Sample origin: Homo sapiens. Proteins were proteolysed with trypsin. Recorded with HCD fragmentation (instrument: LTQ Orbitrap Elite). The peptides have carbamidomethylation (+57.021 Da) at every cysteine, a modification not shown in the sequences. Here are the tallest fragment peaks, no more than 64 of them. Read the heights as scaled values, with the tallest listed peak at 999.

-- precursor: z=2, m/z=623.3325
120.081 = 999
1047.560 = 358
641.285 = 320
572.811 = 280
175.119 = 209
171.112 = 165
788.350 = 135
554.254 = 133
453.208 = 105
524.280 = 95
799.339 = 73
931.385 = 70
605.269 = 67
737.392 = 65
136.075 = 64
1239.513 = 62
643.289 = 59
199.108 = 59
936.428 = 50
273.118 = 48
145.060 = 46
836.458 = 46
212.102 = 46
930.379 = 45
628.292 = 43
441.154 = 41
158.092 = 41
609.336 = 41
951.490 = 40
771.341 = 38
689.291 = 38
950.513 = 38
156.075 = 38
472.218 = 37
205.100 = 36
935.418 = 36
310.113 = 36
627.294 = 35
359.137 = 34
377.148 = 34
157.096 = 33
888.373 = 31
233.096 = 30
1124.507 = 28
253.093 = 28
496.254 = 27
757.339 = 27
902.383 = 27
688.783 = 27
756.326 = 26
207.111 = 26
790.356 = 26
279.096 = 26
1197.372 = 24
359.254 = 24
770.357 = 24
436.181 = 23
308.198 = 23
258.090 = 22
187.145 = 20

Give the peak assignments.
ion	m/z
imm Y	136.075
y1-NH3	158.092
a2	171.112
y1	175.119
b2	199.108
y4	496.254
y9^2+	524.280
y10^2+	572.811
y5	609.336
y6	737.392
y7	836.458
y8	950.513
y9	1047.560

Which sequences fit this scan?
TPPNVQLTGYR
Est. probability: 99%

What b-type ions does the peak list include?
b2.

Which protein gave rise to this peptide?
Fibronectin (FN1, P02751), residues 1834 to 1844.